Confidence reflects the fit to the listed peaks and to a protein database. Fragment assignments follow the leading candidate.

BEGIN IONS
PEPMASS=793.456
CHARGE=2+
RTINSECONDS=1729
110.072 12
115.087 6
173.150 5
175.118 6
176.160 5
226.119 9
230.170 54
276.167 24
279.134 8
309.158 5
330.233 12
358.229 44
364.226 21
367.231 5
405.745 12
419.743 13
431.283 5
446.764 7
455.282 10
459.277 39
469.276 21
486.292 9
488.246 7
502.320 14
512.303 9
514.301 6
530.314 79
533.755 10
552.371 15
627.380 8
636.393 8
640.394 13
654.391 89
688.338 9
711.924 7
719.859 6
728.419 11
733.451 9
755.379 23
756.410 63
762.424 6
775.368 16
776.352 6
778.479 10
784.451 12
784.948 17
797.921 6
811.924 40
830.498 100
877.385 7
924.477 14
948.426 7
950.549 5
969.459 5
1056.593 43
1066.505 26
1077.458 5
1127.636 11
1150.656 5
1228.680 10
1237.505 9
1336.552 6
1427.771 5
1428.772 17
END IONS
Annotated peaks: 279.134 y2 +PY, 636.393 y3 +K(tmt), 733.451 y4 +P, 830.498 y5 +P, 1056.593 y7 +PE, 1127.636 y8 +A, 1228.680 y9 +T, 358.229 b1 +(tmt)-Q, 459.277 b2 +T, 530.314 b3 +A, 756.410 b5 +PE, 654.391 b8^2+ +PPK(tmt), 512.303 b3-H2O, 330.233 a1, 431.283 a2, 502.320 a3, 728.419 a5, 784.451 prec-H2O^2+, 784.948 prec-NH3^2+, 552.371 int PPK(tmt), 230.170 whole tag
Top candidate: (tmt)-QTAPEPPK(tmt)PY, 99%
Modifications: a TMT 6/10/11-plex tag on the N-terminus and a TMT 6/10/11-plex tag on K8; Elemental formula: C68[13C]8H118N14[15N]2O20; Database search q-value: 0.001; Precursor neutral mass: 1584.897 Da; Residues whose order the peaks leave open: P4-E5, P9-Y10

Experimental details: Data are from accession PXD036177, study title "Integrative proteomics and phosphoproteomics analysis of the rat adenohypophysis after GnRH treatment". Source species: Rattus norvegicus. Experimental condition: material: adenohypophysis; multiplexed conditions: negative control and GnRH (gonadorelin) treated. Proteins were digested with trypsin. Setup: Q Exactive HF, HCD.